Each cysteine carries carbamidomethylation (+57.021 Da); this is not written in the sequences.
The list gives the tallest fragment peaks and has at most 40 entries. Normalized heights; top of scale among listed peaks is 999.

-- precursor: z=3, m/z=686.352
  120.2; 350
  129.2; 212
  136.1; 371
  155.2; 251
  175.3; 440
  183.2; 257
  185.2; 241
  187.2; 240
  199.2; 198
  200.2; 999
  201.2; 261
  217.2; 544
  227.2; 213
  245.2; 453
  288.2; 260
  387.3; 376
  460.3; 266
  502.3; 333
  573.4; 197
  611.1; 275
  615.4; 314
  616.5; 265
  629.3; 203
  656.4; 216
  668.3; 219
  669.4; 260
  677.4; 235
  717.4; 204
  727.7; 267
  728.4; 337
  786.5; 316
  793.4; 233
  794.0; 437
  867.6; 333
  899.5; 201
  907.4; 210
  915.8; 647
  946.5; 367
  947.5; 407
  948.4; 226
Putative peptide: NIPFMSGPQWLHDFVLR [very high]
Mods: none | Chemical formula: C97H141N25O23S | Monoisotopic mass: 2056.0353 Da | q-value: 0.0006 | Order not shown by the fragments: N1-I2, P3-F4, S6-W10, H12-F14
Ion assignments:
  120.2; 350 <imm F>
  129.2; 212 <unknown>
  136.1; 371 <unknown>
  155.2; 251 <unknown>
  175.3; 440 <y1>
  183.2; 257 <unknown>
  185.2; 241 <unknown>
  187.2; 240 <unknown>
  199.2; 198 <unknown>
  200.2; 999 <a2>
  201.2; 261 <unknown>
  217.2; 544 <unknown>
  227.2; 213 <unknown>
  245.2; 453 <unknown>
  288.2; 260 <y2>
  387.3; 376 <y3>
  460.3; 266 <unknown>
  502.3; 333 <unknown>
  573.4; 197 <unknown>
  611.1; 275 <unknown>
  615.4; 314 <unknown>
  616.5; 265 <unknown>
  629.3; 203 <unknown>
  656.4; 216 <unknown>
  668.3; 219 <unknown>
  669.4; 260 <unknown>
  677.4; 235 <unknown>
  717.4; 204 <unknown>
  727.7; 267 <y12^2+>
  728.4; 337 <unknown>
  786.5; 316 <y6>
  793.4; 233 <y13^2+>
  794.0; 437 <unknown>
  867.6; 333 <unknown>
  899.5; 201 <y7>
  907.4; 210 <unknown>
  915.8; 647 <y15^2+>
  946.5; 367 <unknown>
  947.5; 407 <unknown>
  948.4; 226 <unknown>

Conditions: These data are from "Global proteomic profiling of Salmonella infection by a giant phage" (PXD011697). Sample origin: Salmonella phage SPN3US. Experimental condition: material: cells; medium: M9CA medium with glucose. Peptides were generated by digestion with trypsin. Acquired on Orbitrap Fusion Lumos. Low-resolution MS/MS; allow 0.5 m/z on fragment masses.